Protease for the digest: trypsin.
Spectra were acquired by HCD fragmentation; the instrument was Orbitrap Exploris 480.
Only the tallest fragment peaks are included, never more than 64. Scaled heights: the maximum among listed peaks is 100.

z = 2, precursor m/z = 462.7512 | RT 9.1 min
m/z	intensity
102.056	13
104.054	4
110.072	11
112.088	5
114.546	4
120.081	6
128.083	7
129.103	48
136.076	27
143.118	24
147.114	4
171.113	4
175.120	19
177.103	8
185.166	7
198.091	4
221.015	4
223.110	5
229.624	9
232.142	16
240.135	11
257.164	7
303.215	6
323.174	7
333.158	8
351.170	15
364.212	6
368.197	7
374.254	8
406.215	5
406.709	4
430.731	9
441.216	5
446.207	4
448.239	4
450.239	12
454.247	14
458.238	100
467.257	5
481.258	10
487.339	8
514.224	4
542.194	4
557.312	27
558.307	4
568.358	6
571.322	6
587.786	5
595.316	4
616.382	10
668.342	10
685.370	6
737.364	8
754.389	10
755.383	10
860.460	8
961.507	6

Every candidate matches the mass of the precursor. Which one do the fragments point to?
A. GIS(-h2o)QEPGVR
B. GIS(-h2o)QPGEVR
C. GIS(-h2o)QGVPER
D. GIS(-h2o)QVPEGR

D = GIS(-h2o)QVPEGR.

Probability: 90%
Labelled peaks:
| m/z | ion |
|---|---|
| 175.120 | y1 |
| 232.142 | y2 |
| 458.238 | y4 |
| 229.624 | y4^2 |
| 557.312 | y5 |
| 685.370 | y6 |
| 754.389 | y7 |
| 171.113 | b2 |
| 240.135 | b3 |
| 368.197 | b4 |
| 467.257 | b5 |
| 441.216 | y4-NH3 |
| 668.342 | y6-NH3 |
| 737.364 | y7-NH3 |
| 351.170 | b4-NH3 |
| 450.239 | b5-NH3 |
| 143.118 | a2 |
| 198.091 | S(-h2o)Q internal |
| 102.056 | immonium E |
| 112.088 | immonium R-NH3 |